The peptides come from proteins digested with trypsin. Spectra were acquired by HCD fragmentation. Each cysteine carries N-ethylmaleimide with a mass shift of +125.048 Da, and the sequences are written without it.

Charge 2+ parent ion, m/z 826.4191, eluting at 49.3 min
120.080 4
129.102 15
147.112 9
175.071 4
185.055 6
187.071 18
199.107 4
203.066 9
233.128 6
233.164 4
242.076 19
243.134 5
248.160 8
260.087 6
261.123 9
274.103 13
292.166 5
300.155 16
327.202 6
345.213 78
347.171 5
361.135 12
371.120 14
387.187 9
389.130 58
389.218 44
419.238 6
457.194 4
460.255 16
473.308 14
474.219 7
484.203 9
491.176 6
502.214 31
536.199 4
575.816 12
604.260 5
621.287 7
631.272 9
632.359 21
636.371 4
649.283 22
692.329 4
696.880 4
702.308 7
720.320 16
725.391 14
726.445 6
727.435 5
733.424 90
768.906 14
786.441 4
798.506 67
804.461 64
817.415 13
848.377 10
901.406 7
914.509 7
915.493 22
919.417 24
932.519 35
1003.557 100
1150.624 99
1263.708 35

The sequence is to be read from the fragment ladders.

Precursor (2+) at m/z 826.4191: neutral mass 1650.824 Da.

The y ladder begins at 19.018 (water plus a proton) and is read from the C-terminus:
y1 147.112: +128.094 = K
y2 248.160: +101.048 = T
y3 345.213: +97.053 = P
y4 473.308: +128.095 = K
y5 636.371: +163.063 = Y
y6 733.424: +97.053 = P
y7 804.461: +71.037 = A
y8 932.519: +128.058 = Q
y9 1003.557: +71.038 = A
y10 1150.624: +147.067 = F
y11 1263.708: +113.084 = L/I
Interval from the last y ion to the full peptide (MH+): 388.12 = a gap of unknown composition

Here is the b series, read from the N-terminus and starting from a proton (1.007):
b2 203.066: +202.059 = a mass that would fit A + M, or D + S
b3 260.087: +57.021 = G
b4 389.130: +129.043 = E
b5 502.214: +113.084 = L/I
b6 649.283: +147.069 = F
b7 720.320: +71.037 = A
b8 848.377: +128.057 = Q
b9 919.417: +71.040 = A

Combined: [202.059]GELFAQAPYKPTK. These steps give only the mass of each gap. L stands for leucine or isoleucine, which have the same mass.

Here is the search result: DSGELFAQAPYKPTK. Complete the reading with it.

The gap of 202.059 is DS, calculated 202.059.
Calculated mass 1650.825 Da; observed 1650.824 Da.

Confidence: 99%
Ion assignments:
y1+	147.112
y2+	248.160
y3+	345.213
y4+	473.308
y5+	636.371
y6+	733.424
y7+	804.461
y8+	932.519
y9+	1003.557
y10+	1150.624
y10++	575.816
y11+	1263.708
y11++	632.359
y12++	696.880
y13++	725.391
y14++	768.906
b2+	203.066
b3+	260.087
b4+	389.130
b5+	502.214
b6+	649.283
b7+	720.320
b8+	848.377
b9+	919.417
y1-H2O+	129.102
y3-H2O+	327.202
y8-H2O+	914.509
y8-NH3+	915.493
b2-H2O+	185.055
b3-H2O+	242.076
b4-H2O+	371.120
b5-H2O+	484.203
b6-H2O+	631.272
b7-H2O+	702.308
b9-H2O+	901.406
a2+	175.071
a4+	361.135
a5+	474.219
a6+	621.287
a7+	692.329
p-H2O++	817.415
int. GE	187.071
int. PT	199.107
int. PY-CO	233.128
int. EL	243.134
int. PY	261.123
int. SGE	274.103
int. YK	292.166
int. GEL	300.155
int. FAQ	347.171
int. SGEL	387.187
int. PYK	389.218
int. LFAQ	460.255
F immonium	120.080